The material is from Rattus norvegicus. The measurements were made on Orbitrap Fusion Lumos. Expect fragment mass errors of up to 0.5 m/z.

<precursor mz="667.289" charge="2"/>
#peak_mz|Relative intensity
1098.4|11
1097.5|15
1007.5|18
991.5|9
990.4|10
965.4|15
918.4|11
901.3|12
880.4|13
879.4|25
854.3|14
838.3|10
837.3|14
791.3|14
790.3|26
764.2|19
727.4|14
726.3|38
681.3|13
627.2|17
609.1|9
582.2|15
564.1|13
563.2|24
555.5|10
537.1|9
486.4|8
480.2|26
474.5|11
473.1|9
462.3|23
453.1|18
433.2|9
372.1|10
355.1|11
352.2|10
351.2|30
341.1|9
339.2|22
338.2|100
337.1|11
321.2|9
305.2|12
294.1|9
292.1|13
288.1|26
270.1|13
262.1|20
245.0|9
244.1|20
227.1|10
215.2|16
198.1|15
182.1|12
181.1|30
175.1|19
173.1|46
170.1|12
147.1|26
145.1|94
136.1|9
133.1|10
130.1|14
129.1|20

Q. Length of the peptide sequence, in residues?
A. 11 amino acid residues.

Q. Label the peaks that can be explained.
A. 129.1 -> y1-H2O, 136.1 -> immonium Y, 145.1 -> a2, 147.1 -> y1, 173.1 -> b2, 270.1 -> b3-H2O, 288.1 -> b3, 294.1 -> y2, 351.2 -> y3, 352.2 -> y3 isotope, 462.3 -> y4-H2O, 480.2 -> y4, 627.2 -> y5, 790.3 -> y6, 791.3 -> y6 isotope, 837.3 -> b7-NH3, 838.3 -> b7-NH3 isotope, 854.3 -> b7, 918.4 -> y7, 965.4 -> b8-H2O

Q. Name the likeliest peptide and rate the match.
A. TADQQYM[Oxidation]EGFK
Confidence in the match: secure, 99%
Alternatives: n/a